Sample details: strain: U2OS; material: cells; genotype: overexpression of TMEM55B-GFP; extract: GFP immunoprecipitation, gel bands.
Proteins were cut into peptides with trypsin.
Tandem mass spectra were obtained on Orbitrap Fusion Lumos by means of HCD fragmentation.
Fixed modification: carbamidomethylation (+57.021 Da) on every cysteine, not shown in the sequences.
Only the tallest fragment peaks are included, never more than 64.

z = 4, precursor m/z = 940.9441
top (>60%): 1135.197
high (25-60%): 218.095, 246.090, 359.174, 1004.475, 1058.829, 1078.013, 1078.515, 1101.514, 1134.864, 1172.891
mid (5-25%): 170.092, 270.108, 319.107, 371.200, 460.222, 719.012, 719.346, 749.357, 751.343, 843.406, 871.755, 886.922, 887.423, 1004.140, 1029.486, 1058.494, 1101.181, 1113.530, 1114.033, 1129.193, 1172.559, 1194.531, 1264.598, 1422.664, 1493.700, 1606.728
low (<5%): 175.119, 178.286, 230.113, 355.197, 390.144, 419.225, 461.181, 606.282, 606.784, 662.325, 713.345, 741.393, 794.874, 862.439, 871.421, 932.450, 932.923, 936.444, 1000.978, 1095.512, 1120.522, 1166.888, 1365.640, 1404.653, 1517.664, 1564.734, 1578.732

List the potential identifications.
1) NMITQYWPDRETAPGDISPYTIPEEDRHCIR (confident)

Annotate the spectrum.
y1 175.12, a2 218.10, int(TQ) 230.11, b2 246.09, int(PGD) 270.11, b3 359.17, y5^2+ 371.20, b4 460.22, y9^2+ 606.28, y9^2+ 13C 606.78, y11^2+ 713.35, y18^3+ 719.01, y18^3+ 13C 719.35, y5 741.39, b6 751.34, y12^2+ 794.87, y13^2+ 843.41, y22^3+ 871.42, y22^3+ 13C 871.76, y14^2+ 886.92, y14^2+ 13C 887.42, p-H2O^4+ 936.44, y16^2+ 1000.98, y25^3+ 1004.14, y25^3+ 13C 1004.48, y17^2+ 1029.49, y26^3+ 1058.49, y26^3+ 13C 1058.83, y18^2+ 1078.01, y18^2+ 13C 1078.52, y27^3+ 1101.18, y27^3+ 13C 1101.51, y19^2+ 1113.53, y19^2+ 13C 1114.03, y28^3+ 1134.86, y28^3+ 13C 1135.20, y29^3+ 1172.56, y29^3+ 13C 1172.89, y9-NH3 1194.53, y26-NH3^2+ 1578.73, b13 1606.73